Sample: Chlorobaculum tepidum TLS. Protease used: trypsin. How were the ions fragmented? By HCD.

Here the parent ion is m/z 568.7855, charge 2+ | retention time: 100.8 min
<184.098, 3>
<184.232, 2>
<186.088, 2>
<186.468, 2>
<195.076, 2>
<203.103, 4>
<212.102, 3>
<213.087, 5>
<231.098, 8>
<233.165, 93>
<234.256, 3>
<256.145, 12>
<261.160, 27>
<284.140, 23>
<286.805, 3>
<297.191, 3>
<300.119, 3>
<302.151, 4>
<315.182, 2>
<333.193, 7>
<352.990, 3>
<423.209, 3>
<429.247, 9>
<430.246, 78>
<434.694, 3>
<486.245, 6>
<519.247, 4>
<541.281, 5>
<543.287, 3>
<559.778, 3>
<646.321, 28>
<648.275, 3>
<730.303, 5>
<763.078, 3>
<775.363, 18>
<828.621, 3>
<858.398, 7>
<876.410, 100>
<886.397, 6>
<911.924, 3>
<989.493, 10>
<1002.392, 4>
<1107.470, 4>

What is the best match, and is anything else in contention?
FLTESEPWK, very strong

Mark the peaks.
333.193 [y2] | 430.246 [y3] | 646.321 [y5] | 775.363 [y6] | 876.410 [y7] | 989.493 [y8] | 261.160 [b2] | 315.182 [y2-H2O] | 541.281 [y4-H2O] | 858.398 [y7-H2O] | 486.245 [y8-H2O^2+] | 233.165 [a2] | 559.778 [precursor-H2O^2+] | 203.103 [internal TE-CO] | 213.087 [internal TE-H2O] | 231.098 [internal TE] | 256.145 [internal PW-CO] | 284.140 [internal PW]